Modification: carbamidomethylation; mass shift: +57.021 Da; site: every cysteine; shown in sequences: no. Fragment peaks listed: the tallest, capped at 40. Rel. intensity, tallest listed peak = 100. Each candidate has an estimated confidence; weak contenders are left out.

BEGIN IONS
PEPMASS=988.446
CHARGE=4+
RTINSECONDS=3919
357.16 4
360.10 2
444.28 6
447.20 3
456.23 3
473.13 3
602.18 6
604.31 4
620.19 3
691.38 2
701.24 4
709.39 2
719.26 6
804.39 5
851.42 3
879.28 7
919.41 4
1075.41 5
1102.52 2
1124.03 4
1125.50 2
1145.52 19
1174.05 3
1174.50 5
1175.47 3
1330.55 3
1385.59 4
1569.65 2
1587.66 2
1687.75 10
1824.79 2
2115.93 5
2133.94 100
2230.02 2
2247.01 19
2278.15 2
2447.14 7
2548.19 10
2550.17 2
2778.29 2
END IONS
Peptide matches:
- EMDDEVCPVVGTATTVLPPDHPSTEGAPEDAECPVTK 0.90
PTMs: only the fixed ones | Calculated mass: 3949.7544 Da | Source protein: Uncharacterized protein (SMACR_03617, A0A8S8ZZ68) | Position in protein: 87-123 | Protein's organism: Sordaria macrospora
Assigned peaks: 357.16: internal VCP, 360.10: internal DDE, 444.28: y4, 447.20: internal PPDH, 456.23: internal VCPV, 473.13: b4-H2O, 602.18: b5-H2O, 604.31: y5, 620.19: b5, 701.24: b6-H2O, 719.26: b6, 804.39: y7, 879.28: b7, 919.41: y8, 1075.41: b9, 1145.52: y10, 1587.66: b15-H2O, 1687.75: y16, 2115.93: y20-H2O, 2133.94: y20, 2247.01: y21, 2447.14: y23, 2548.19: y24

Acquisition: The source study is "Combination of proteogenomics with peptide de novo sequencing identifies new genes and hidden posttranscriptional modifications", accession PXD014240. Species of origin: Sordaria macrospora. Sample conditions: strain: R19027 (wild type); genotype: wild type; genome: PRJNA391581; material: mycelium; time: 7 days; medium: BMM liquid medium; method: trypsin digestion, pH 8. The protease used was trypsin.